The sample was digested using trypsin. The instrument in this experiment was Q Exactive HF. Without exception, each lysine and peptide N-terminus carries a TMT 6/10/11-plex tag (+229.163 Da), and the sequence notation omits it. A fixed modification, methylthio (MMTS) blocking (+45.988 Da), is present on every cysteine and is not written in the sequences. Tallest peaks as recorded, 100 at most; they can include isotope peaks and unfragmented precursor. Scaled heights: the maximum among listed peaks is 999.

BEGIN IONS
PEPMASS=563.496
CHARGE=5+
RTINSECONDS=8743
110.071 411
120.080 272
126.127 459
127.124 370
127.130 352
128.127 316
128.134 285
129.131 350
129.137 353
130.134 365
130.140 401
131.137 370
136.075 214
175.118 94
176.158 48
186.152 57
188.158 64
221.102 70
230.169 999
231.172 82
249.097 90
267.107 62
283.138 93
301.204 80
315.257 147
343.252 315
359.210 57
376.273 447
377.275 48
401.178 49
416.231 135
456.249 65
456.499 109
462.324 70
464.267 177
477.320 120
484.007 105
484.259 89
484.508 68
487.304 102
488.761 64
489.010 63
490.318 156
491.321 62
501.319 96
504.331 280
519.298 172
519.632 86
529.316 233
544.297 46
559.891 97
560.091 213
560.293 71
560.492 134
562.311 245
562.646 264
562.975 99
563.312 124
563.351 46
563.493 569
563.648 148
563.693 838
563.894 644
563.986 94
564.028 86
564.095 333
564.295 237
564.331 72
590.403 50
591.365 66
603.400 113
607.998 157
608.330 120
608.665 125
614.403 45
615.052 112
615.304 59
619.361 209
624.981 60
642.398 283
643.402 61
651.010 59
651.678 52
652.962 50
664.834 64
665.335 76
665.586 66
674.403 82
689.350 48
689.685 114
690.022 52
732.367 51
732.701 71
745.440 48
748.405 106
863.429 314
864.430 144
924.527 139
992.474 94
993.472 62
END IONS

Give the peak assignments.
110.071 (immonium H), 120.080 (immonium F), 126.127 (reporter), 127.124 (reporter), 127.130 (reporter), 128.127 (reporter), 128.134 (reporter), 129.131 (reporter), 129.137 (reporter), 130.134 (reporter), 130.140 (reporter), 131.137 (reporter), 230.169 (whole tag), 231.172 (whole tag 13C), 315.257 (a1), 343.252 (b1), 376.273 (y1), 377.275 (y1 13C), 462.324 (a2), 490.318 (b2), 491.321 (b2 13C), 519.298 (y8+++), 519.632 (y8+++ 13C), 559.891 (p-H2O^5), 560.091 (p-NH3^5), 560.293 (p-NH3^5 13C), 560.492 (p-NH3^5 13C2), 563.493 (p^5), 563.693 (p^5 13C), 563.894 (p^5 13C2), 564.095 (p^5 13C3), 591.365 (a3), 607.998 (y10+++), 608.330 (y10+++ 13C), 608.665 (y10+++ 13C2), 619.361 (b3), 624.981 (b11+++), 651.010 (y11+++), 689.350 (y12+++), 689.685 (y12+++ 13C), 690.022 (y12+++ 13C2), 732.367 (y13+++), 732.701 (y13+++ 13C), 748.405 (b4), 863.429 (b5), 864.430 (b5 13C), 992.474 (b6), 993.472 (b6 13C)

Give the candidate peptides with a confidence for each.
LFEEDEHEKEQFCIRK
P(correct): 0.99
Alternatives: -
Likely also present: EGIIPANYVQK (3+, m/z 564.00): 416.231 (b2), 504.331 (y2), 529.316 (b3), 603.400 (y3), 642.398 (b4), 924.527 (b7)